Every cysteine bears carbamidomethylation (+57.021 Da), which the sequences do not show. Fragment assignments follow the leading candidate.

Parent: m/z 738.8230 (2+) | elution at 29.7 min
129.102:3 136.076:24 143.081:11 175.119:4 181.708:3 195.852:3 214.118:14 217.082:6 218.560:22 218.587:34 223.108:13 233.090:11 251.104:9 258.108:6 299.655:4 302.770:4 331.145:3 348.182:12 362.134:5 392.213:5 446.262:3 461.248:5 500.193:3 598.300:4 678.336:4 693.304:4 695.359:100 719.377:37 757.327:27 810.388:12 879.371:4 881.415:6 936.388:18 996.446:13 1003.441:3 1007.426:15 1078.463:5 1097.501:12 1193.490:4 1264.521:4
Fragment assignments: 136.076 imm(Y) | 175.119 y1 | 217.082 int. SE | 223.108 a2 | 233.090 b2-18 | 251.104 b2 | 348.182 y6^2 | 362.134 b3-18 | 461.248 y4 | 598.300 y5 | 678.336 y6-17 | 695.359 y6 | 810.388 y7 | 881.415 y8 | 996.446 y9 | 1097.501 y10
Plausible peptides: {"YSETDADPHNATR": "almost certain, 99%"}
Molecular formula: C60H89N19O25
Share of listed intensity explained: 50%
Bond coverage: 9 of 12
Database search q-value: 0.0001
Order not shown by the fragments: Y1-S2, N10-T12

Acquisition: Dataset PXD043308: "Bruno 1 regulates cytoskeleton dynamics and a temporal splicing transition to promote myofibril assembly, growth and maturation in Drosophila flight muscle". Organism: Drosophila melanogaster. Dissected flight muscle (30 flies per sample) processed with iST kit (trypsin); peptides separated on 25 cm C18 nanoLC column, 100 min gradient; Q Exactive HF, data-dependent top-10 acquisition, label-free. Recorded for this sample: material: flight muscle. Enzyme used for proteolysis: trypsin. The measurements used Q Exactive HF as the mass spectrometer and HCD for fragmentation.